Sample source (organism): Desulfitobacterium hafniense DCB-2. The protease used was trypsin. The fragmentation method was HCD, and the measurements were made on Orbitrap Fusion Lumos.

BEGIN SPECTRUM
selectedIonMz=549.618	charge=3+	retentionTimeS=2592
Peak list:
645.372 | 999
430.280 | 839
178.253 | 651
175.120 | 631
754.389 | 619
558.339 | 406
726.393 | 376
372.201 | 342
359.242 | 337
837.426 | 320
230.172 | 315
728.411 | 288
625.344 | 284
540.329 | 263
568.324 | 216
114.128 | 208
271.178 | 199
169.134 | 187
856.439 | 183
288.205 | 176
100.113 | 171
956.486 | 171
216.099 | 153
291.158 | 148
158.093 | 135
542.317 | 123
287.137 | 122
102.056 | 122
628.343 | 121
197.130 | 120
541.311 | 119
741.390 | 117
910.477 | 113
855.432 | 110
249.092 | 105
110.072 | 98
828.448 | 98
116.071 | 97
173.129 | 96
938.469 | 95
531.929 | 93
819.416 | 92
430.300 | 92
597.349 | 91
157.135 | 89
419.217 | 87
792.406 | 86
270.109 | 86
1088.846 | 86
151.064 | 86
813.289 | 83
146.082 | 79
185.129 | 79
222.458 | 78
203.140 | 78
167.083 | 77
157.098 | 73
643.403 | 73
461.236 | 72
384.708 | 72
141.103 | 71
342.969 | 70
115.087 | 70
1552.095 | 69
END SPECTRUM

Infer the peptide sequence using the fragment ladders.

The precursor sits at m/z 549.618 with charge 3+, so the neutral mass is 1645.832 Da.

y fragments, read from the C-terminus, starting with one water and one proton (19.018):
y1 175.120: +156.102 = R
y2 288.205: +113.085 = L/I
y3 359.242: +71.037 = A
y4 430.280: +71.038 = A
y5 558.339: +128.059 = Q
y6 645.372: +87.033 = S
y7 792.406: +147.034 = M(+15.99)
Mass difference, last y ion to MH+: 854.43 = an unassigned stretch

Reading from the N-terminal end, the b series starts at a proton (1.007):
b ion 216.099: +215.092 = possibly N + T, or Q + S
b ion 372.201: +156.102 = R
b ion 568.324: +196.123 = possibly P + V
b ion 625.344: +57.020 = G
b ion 754.389: +129.045 = E
b ion 855.432: +101.043 = T

Partial sequence: [215.092]R[196.123]GETM[Oxidation]SQAALR. L = Leu or Ile.

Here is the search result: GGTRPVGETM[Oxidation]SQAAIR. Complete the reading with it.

The gap of 215.092 is GGT, calculated 215.091.
The gap of 196.123 is PV, calculated 196.121.
Whole peptide: calculated 1645.821 Da, measured 1645.832.

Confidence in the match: almost certain
Annotated peaks:
imm. E 102.056
int(VG) 157.098
int(AI-CO) 157.135
y1-NH3 158.093
int(PV-CO) 169.134
y1 175.120
int(AI) 185.129
int(PV) 197.130
b3 216.099
int(TM[Oxidation]) 249.092
y2-NH3 271.178
int(SQA) 287.137
y2 288.205
y3 359.242
b4 372.201
b9-H2O(2+) 419.217
y4 430.280
a6 540.329
y5-NH3 541.311
y5 558.339
b6 568.324
a7 597.349
b7 625.344
y6-NH3 628.343
y6 645.372
a8 726.393
y7-CH4SO 728.411
b8 754.389
y7 792.406
b9-H2O 837.426
b9 855.432
b10-CH4SO 938.469